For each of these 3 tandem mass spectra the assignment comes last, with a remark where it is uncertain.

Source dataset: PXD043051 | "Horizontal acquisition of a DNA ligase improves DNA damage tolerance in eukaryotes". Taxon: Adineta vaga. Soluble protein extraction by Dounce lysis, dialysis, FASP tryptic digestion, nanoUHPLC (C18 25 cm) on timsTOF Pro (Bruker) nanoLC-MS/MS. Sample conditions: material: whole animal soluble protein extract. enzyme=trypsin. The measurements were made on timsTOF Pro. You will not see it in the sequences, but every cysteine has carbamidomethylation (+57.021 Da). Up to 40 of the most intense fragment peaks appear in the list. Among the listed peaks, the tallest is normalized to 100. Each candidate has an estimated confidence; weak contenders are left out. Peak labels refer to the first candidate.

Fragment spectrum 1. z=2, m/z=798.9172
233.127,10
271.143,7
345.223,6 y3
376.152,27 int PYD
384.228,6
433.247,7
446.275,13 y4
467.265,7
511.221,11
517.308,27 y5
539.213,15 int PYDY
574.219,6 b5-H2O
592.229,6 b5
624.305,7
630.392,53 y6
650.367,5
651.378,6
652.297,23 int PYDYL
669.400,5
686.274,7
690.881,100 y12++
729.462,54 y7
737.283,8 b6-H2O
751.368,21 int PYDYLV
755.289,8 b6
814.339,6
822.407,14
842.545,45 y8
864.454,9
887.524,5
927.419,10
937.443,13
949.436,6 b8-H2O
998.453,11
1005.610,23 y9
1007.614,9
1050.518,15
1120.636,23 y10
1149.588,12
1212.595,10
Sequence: SEPYDYLVLATGLR - favoured, 75%; or other - outside chance, 25%

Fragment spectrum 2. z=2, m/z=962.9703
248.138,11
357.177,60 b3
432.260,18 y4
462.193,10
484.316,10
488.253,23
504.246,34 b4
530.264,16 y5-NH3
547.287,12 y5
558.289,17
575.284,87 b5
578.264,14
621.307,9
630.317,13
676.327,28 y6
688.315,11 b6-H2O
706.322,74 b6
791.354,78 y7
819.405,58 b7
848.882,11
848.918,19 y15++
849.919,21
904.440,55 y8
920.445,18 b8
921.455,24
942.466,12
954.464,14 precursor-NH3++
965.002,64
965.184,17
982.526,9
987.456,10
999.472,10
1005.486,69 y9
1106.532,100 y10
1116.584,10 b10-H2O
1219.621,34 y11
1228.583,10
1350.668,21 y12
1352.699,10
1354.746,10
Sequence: DIQFAMLTTLDEDGSLR - favoured, 75%; or other - outside chance, 25%

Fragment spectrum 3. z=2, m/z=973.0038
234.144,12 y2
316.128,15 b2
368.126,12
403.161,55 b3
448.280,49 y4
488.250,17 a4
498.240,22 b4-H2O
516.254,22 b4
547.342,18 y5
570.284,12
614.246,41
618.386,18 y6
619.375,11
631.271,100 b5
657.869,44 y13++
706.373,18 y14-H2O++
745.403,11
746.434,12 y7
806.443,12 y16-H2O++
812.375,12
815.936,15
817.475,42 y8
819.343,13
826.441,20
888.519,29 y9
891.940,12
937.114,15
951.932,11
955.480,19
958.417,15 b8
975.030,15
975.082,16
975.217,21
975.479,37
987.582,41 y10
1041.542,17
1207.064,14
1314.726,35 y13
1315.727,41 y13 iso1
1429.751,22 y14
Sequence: WESIDPTEVAAQAVTISK - favoured, 75%; or other - outside chance, 25%